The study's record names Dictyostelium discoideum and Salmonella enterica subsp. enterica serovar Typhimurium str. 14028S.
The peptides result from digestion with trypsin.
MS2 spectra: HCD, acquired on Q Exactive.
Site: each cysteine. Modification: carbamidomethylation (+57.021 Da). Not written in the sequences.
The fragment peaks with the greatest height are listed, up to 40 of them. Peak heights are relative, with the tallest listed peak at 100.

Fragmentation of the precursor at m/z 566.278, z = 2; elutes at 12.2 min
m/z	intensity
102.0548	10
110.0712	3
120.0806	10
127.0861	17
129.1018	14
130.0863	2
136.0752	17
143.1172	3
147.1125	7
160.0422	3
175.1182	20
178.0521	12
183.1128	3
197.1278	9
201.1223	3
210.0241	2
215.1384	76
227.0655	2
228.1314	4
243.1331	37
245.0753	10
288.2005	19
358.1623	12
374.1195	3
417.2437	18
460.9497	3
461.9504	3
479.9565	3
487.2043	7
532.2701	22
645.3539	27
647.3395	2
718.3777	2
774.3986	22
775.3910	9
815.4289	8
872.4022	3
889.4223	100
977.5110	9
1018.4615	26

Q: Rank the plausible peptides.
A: LEDQ[+0.9840]IDELR
Probability correct: 99%
Other candidates: nothing close

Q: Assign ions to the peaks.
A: imm. E 102.0548, y1 175.1182, a2 215.1384, ED-H2O internal 227.0655, b2 243.1331, ED internal 245.0753, y2 288.2005, b3 358.1623, EDQ[+0.9840] internal 374.1195, y3 417.2437, b4 487.2043, y4 532.2701, y5 645.3539, y6 774.3986, y7-NH3 872.4022, y7 889.4223, y8 1018.4615

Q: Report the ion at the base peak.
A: The peak at m/z 889.4223 is y7: the last 7 residues (DQIDELR), charge 1+.